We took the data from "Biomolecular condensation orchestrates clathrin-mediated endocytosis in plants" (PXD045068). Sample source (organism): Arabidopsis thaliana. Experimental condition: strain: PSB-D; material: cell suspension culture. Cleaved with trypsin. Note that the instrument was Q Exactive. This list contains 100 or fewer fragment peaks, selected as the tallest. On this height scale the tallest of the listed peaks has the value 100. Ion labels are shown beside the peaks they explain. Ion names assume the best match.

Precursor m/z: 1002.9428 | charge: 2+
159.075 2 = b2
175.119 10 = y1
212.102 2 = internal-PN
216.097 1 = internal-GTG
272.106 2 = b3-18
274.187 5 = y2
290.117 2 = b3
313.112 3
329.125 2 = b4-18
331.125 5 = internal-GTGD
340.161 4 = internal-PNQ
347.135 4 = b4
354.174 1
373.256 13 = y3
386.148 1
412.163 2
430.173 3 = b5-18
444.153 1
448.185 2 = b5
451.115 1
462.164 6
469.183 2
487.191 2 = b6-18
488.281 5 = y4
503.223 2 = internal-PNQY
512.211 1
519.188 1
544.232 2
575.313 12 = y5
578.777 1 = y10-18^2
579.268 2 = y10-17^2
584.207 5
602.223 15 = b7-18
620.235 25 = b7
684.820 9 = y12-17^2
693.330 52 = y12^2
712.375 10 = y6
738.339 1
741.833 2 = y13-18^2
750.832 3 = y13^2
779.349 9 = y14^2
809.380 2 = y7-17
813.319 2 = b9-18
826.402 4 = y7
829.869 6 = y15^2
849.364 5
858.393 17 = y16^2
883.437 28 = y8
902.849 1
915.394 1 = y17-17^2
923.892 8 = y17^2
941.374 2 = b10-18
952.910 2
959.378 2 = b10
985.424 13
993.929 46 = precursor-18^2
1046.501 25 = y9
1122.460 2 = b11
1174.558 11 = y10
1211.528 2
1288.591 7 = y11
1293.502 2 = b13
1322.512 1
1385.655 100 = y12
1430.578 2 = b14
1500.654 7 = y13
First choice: TGMGTGDPNQYGNHSDVVR
Confidence: firm, 99%
Competing matches: n/a
Error: -2.2 ppm | Cleavages seen: 17 of 18 | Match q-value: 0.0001 | Precursor neutral mass: 2003.871 Da